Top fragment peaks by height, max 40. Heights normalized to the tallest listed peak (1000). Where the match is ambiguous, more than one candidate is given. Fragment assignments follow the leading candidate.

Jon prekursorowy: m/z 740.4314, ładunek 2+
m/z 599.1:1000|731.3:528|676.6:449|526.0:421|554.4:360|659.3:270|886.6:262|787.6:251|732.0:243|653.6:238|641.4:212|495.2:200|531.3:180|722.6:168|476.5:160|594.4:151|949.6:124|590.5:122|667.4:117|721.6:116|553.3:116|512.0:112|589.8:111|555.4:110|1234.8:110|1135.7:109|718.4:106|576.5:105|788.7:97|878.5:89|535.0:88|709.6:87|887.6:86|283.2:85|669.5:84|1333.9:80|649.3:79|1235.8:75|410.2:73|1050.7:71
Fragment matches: 531.3 -> y5, 659.3 -> y6 +K, 787.6 -> y7 +K, 886.6 -> y8 +V, 599.1 -> y12(2+), 649.3 -> y13(2+) +T, 495.2 -> b6, 594.4 -> b7 +V, 949.6 -> b10 +VKK, 1135.7 -> b12 +GE, 1234.8 -> b13 +V, 1333.9 -> b14 +V, 667.4 -> b14(2+), 641.4 -> y6-H2O, 410.2 -> a5, 731.3 -> precursor-H2O(2+), 788.7 -> y7 isotope, 887.6 -> y8 isotope, 1235.8 -> b13 isotope
Interpretation: (-17.03)-QATPGGVVKKGEVVK
Certainty: confident
Molecular formula: C66H114N18O20
Monoisotopic mass: 1478.8457 Da
Precursor mass error: +1.7 ppm
Matched intensity: 54%
Cleavages seen: 10 of 14
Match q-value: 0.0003
Protein: Large ribosomal subunit protein uL14 (rplN, P12875)
Protein positions: 45-59
Species: Bacillus subtilis
Measured neutral mass: 1478.848 Da

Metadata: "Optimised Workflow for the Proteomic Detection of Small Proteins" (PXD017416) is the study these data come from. The sample under study is from Bacillus subtilis subsp. subtilis str. 168. The sample: strain: 168 trp+; material: cells (intracellular proteins); extract: Arg-C digest; method: LTQ Orbitrap Elite, CID. Dissociation method: CID. The fragment scans are low resolution (about ±0.5 m/z).